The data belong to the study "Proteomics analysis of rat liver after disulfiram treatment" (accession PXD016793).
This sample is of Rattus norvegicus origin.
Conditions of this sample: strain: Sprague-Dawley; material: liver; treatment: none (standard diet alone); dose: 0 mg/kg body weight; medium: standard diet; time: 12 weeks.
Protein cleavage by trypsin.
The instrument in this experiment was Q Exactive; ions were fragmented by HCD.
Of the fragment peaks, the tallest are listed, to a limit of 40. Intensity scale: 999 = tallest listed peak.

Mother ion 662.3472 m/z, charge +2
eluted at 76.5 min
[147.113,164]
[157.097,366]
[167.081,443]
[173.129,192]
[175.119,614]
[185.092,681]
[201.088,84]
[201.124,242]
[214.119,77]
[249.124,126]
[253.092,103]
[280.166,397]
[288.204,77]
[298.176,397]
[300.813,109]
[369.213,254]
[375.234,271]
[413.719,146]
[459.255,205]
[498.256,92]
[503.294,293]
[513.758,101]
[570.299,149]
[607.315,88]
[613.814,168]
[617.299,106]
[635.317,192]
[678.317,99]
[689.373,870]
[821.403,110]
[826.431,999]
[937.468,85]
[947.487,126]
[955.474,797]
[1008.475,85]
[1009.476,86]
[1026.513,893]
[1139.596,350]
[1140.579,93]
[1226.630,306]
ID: PSLAEHWQSIR
Conf.: 99%
Explained intensity: 88%; Protein: Microsomal triglyceride transfer protein large subunit (Mttp, D4A1W8); Location: 302-312; Measured neutral mass: 1322.680 Da; Specificity: one end was not made by the enzyme; Order not fixed by the main ion series: none
Explained peaks: 157.097 -> a2; 167.081 -> b2-H2O; 173.129 -> internal SL-CO; 175.119 -> y1; 185.092 -> b2; 201.088 -> internal AE; 201.124 -> internal SL; 280.166 -> b3-H2O; 288.204 -> y2; 298.176 -> b3; 369.213 -> b4; 375.234 -> y3; 413.719 -> y6(2+); 498.256 -> b5; 503.294 -> y4; 513.758 -> y8(2+); 570.299 -> y9(2+); 607.315 -> a6; 613.814 -> y10(2+); 617.299 -> b6-H2O; 635.317 -> b6; 689.373 -> y5; 826.431 -> y6; 937.468 -> y7-H2O; 955.474 -> y7; 1009.476 -> y8-NH3; 1026.513 -> y8; 1139.596 -> y9; 1226.630 -> y10